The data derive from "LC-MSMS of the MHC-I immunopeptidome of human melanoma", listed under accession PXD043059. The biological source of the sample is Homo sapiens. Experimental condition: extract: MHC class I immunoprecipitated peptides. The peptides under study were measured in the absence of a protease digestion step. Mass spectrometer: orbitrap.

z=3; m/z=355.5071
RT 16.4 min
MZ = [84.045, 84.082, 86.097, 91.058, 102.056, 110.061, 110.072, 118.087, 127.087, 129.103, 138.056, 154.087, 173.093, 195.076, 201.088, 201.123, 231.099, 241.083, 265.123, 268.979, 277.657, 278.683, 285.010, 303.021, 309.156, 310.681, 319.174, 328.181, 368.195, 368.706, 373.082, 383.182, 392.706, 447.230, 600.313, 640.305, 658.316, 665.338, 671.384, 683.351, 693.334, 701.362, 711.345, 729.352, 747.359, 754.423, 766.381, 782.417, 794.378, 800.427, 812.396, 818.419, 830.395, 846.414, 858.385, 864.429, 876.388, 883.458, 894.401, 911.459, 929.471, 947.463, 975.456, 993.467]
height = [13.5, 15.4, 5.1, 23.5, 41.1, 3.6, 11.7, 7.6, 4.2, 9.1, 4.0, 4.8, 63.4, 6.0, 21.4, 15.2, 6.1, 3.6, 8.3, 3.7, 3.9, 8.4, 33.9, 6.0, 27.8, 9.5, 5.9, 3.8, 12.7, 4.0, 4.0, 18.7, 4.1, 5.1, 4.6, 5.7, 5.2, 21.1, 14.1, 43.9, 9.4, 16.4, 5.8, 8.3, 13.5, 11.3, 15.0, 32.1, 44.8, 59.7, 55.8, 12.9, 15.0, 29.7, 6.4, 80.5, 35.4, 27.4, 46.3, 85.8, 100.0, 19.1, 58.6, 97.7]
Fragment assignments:
929.471  y8-CH4SO+
993.467  y8+
864.429  y7+
173.093  a2+
800.427  y7-CH4SO+
975.456  y8-H2O+
102.056  immonium E
846.414  y7-H2O+
201.088  b2+
701.362  a6+
84.082  immonium K-NH3
201.123  y2-CH4SO+
671.384  y6-CH4SO+
84.045  immonium E-H2O
368.195  y6++
310.681  y5++
278.683  y5-CH4SO++
729.352  b6+
265.123  y2+
118.087  y1+
711.345  b6-H2O+
447.230  y4-NH3+
Shortlist:
1. AEEDRKAM[Oxidation]V	very high, 99%
Modified residues: oxidation on M8
Chemical formula: C42H73N13O17S
Mass error: +2.5 ppm
From protein: Pre-mRNA-splicing factor ATP-dependent RNA helicase DHX16 (DHX16, O60231)
Protein positions: 215-223
Organism: Homo sapiens
Neutral mass: 1063.499 Da